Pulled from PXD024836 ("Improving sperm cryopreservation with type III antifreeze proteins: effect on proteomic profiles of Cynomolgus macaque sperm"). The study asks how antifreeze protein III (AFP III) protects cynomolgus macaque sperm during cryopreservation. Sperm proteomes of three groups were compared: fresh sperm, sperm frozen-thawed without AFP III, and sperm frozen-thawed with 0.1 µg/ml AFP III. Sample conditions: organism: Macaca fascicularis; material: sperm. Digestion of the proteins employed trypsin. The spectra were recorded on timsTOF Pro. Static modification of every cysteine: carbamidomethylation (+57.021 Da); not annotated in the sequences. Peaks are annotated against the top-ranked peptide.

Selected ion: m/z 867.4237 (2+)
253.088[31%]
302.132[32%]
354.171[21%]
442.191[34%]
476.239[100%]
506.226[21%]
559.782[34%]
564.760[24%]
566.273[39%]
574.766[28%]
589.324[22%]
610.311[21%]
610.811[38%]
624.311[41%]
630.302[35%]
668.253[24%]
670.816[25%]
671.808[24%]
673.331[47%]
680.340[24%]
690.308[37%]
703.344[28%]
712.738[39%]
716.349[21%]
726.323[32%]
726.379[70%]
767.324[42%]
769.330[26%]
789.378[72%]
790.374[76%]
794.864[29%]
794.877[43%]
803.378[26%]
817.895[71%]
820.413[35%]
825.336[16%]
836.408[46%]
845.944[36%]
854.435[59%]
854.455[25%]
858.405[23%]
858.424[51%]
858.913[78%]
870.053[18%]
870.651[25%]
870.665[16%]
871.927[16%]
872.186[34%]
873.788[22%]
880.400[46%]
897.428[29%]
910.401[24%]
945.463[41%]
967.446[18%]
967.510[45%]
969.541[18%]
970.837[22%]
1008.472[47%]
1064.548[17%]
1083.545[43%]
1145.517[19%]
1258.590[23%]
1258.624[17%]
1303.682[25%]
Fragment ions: 476.239 y4, 858.913 prec-NH3++, 789.378 y14++, 817.895 y15++, 726.379 y6, 858.424 prec-H2O++, 1008.472 b10, 673.331 b13++, 880.400 b9, 967.510 y8, 767.324 b8, 630.302 y11-NH3++, 302.132 int ATE, 703.344 y12++, 854.455 y7, 564.760 b11-NH3++, 589.324 y5, 610.311 y10++, 1145.517 b11, 1064.548 y9-H2O, 1258.624 b12
Potential peptides:
* VGATEGHDLQHISNQK: 99%
Calculated mass: 1732.8493 Da; Precursor mass error: -9.5 ppm; Matched intensity: 41%; Cleavage: one end was not made by the enzyme